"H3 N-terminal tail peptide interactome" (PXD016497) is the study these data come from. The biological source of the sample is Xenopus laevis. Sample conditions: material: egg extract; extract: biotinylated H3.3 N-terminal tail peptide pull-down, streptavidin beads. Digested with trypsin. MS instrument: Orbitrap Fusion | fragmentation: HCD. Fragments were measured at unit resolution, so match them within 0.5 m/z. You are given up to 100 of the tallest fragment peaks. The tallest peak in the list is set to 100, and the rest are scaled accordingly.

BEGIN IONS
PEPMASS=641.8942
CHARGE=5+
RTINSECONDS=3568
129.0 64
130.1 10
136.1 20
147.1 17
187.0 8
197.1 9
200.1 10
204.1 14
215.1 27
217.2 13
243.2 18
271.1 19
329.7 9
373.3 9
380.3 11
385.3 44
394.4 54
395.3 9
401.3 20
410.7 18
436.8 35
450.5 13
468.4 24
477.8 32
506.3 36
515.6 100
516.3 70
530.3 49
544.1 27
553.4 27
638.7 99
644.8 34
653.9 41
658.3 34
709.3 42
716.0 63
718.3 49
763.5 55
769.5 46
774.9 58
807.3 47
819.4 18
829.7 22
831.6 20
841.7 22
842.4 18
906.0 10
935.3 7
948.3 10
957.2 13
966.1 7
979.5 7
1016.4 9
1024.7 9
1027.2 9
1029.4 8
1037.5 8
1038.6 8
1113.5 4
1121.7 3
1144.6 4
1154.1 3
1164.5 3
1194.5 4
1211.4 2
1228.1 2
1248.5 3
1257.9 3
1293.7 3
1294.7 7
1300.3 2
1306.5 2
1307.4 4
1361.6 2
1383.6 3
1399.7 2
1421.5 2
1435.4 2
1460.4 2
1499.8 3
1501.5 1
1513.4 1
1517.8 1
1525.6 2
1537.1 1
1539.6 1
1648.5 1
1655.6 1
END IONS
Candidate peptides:
1. MRLEKEIETYHNLLEGGQEDFESSGAGK plus a calcium ion in place of two protons (+37.947 Da), site not determined, strong
Species: Homo sapiens
Precursor neutral mass: 3204.435 Da
Identified fragments:
mz,ion
129.0,y1-H2O
136.1,Imm-Y
147.1,y1
187.0,y2-NH3
204.1,y2
271.1,b2-NH3
329.7,b5++
373.3,a3
394.4,b6++
401.3,b3
410.7,y8++
468.4,y9++
506.3,y6
515.6,b8++
530.3,b4
653.9,y13++
658.3,b5
716.0,b11++
718.3,y14++
769.5,y21+++
774.9,y15++
807.3,y22+++
829.7,b13++
831.6,y16++
935.3,y9
948.3,y18-NH3++ or y18-H2O++
957.2,y18++
1029.4,b8
1038.6,y19++
1113.5,b9-NH3
1144.6,y21-H2O++
1293.7,b10
1306.5,y13
1435.4,y14